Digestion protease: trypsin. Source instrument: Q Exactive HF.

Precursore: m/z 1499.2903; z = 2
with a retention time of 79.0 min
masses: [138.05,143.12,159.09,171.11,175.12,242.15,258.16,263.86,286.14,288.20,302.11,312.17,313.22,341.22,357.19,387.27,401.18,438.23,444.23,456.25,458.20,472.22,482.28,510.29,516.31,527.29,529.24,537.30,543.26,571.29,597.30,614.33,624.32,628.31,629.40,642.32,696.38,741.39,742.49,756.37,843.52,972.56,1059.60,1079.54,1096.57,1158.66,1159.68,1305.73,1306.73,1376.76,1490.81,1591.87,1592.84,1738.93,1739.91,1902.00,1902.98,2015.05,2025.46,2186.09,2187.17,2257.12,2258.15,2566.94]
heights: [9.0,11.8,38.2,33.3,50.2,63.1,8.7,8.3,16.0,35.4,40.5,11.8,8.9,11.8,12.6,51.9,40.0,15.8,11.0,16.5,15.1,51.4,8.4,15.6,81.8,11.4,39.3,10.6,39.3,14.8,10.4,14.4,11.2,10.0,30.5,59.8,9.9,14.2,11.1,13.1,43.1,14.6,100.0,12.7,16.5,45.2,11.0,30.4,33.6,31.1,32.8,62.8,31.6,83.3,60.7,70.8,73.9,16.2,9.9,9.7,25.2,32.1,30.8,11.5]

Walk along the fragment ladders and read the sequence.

The neutral mass calculated from the precursor m/z 1499.2903 and charge 2+ is 2996.566 Da.

For the y series, read from the C-terminus and start from water plus a proton (19.018):
y1 175.12: +156.10 = R
y2 288.20: +113.08 = L/I
y3 387.27: +99.07 = V
y4 516.31: +129.04 = E
y5 629.40: +113.09 = L/I
y6 742.49: +113.09 = L/I
y7 843.52: +101.03 = T
y8 972.56: +129.04 = E
y9 1059.60: +87.04 = S
y10 1158.66: +99.06 = V
y11 1305.73: +147.07 = F
y12 1376.76: +71.03 = A
y13 1490.81: +114.05 = N
y14 1591.87: +101.06 = T
y15 1738.93: +147.06 = F
y16 1902.00: +163.07 = Y
From the end of the y ladder to the whole peptide (MH+): 1095.57 = a stretch that the mass alone does not identify

Start at 1.007 (a proton) and follow the b series from the N-terminus:
b2 171.11: +170.10 = a gap that fits A + V, or G + L/I (order open)
b3 242.15: +71.04 = A
b4 341.22: +99.07 = V
b5 456.25: +115.03 = D
b6 642.32: +186.07 = W
b7 741.39: +99.07 = V
b ion 1096.57: +355.18 = a stretch that the mass alone does not identify

Reading, N- to C-terminus: (170.10 Da)AVDWV(355.18 Da)YFTNAFVSETLLEVLR (unresolved stretches are given as masses). Mass does not tell L from I, so L stands for either.

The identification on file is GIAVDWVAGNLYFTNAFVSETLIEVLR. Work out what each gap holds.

170.10: GI, 170.106 by calculation
355.18: AGNL, 355.186 by calculation
Total: 2996.565 Da calculated, 2996.566 Da from the precursor.

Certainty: firm, 99%
Labelled peaks: 143.12 is a2, 159.09 is W immonium, 171.11 is b2, 175.12 is y1, 242.15 is b3, 286.14 is internal AVD, 288.20 is y2, 302.11 is internal DW, 313.22 is a4, 341.22 is b4, 387.27 is y3, 401.18 is internal VDW, 438.23 is b5-H2O, 456.25 is b5, 472.22 is internal AVDW, 516.31 is y4, 614.33 is a6, 624.32 is b6-H2O, 629.40 is y5, 642.32 is b6, 741.39 is b7, 742.49 is y6, 843.52 is y7, 972.56 is y8, 1059.60 is y9, 1079.54 is b11-NH3, 1096.57 is b11, 1158.66 is y10, 1305.73 is y11, 1306.73 is y11 M+1, 1376.76 is y12, 1490.81 is y13, 1591.87 is y14, 1738.93 is y15, 1902.00 is y16, 2015.05 is y17